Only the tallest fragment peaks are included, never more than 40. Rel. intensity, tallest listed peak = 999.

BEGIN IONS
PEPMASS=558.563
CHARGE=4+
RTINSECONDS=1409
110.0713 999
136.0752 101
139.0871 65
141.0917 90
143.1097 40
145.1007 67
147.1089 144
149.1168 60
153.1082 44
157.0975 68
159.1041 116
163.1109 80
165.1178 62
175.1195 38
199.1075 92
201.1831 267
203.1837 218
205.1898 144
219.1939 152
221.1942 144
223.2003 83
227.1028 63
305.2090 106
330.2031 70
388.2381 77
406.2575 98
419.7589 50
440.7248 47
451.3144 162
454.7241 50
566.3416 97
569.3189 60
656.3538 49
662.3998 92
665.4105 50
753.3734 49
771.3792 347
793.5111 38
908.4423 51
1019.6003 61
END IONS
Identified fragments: 451.3144 [y1], 566.3416 [y2], 665.4105 [y3], 662.3998 [y6++], 406.2575 [b1], 569.3189 [b2], 656.3538 [b3], 771.3792 [b4], 908.4423 [b5], 454.7241 [b5++], 753.3734 [b4-H2O], 199.1075 [internal-PE-CO], 227.1028 [internal-PE], 110.0713 [immonium H], 136.0752 [immonium Y], 305.2090 [whole tag]
Proposed peptide: [+304.2054]-TYSDHPEK[+304.2054]VDK[+304.2054]
Posterior probability: 99%
Bond coverage: 8 of 10
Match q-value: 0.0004
Measured neutral mass: 2230.223 Da

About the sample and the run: Taxon: Capra hircus. The protease here was trypsin. These spectra were measured on Q Exactive HF.